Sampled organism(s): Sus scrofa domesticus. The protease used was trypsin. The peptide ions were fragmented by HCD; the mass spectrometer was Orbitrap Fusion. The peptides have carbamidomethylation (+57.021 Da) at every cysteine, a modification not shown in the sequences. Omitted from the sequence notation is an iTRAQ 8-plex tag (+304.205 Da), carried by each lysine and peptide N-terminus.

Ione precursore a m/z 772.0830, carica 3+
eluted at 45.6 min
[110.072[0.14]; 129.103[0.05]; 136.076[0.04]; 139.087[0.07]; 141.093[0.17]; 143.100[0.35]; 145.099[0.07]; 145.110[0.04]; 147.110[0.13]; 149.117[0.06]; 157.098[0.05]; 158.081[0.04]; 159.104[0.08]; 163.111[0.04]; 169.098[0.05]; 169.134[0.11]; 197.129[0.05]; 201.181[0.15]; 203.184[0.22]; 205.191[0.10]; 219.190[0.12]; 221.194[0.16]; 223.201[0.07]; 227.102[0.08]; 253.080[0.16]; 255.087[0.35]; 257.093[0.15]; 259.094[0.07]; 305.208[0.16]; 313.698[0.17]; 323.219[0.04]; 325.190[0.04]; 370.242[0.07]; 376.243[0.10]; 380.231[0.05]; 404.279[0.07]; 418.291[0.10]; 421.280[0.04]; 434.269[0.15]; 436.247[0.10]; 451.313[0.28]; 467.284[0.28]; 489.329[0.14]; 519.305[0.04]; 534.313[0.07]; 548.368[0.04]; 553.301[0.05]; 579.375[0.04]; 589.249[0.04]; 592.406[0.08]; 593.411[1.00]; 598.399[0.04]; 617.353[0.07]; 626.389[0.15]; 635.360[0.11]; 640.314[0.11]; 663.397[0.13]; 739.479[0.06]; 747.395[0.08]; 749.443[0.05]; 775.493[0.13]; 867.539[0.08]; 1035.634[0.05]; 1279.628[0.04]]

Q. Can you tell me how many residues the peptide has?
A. 15 amino acid residues.

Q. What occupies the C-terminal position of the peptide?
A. Lysine, symbol K.

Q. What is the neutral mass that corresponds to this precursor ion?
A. The neutral mass is 2313.227 Da, from (m/z − 1.00728) × 3.

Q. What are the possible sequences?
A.
1. IAHIQPAPPDCFPDK (confidence 99%)

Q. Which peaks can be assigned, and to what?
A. 451.313 [y1+]; 313.698 [b3++]; 626.389 [b3+]; 434.269 [b5++]; 110.072 [immonium H]; 489.329 [b2+]; 663.397 [y3+]; 640.314 [y8++]; 418.291 [b1+]; 867.539 [b5+]; 370.242 [b4++]; 739.479 [b4+]; 1035.634 [b7+]; 598.399 [a3+]; 1279.628 [y8+]

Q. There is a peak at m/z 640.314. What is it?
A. That's y8++ at m/z 640.314, in other words the last 8 residues (PPDCFPDK), charge 2+.

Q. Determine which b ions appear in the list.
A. b1, b2, b3, b4, b5 and b7.

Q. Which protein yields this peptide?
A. Filamin C (FLNC, A0A8D0QL10), residues 677 to 691; number of other genes with the same peptide: 10.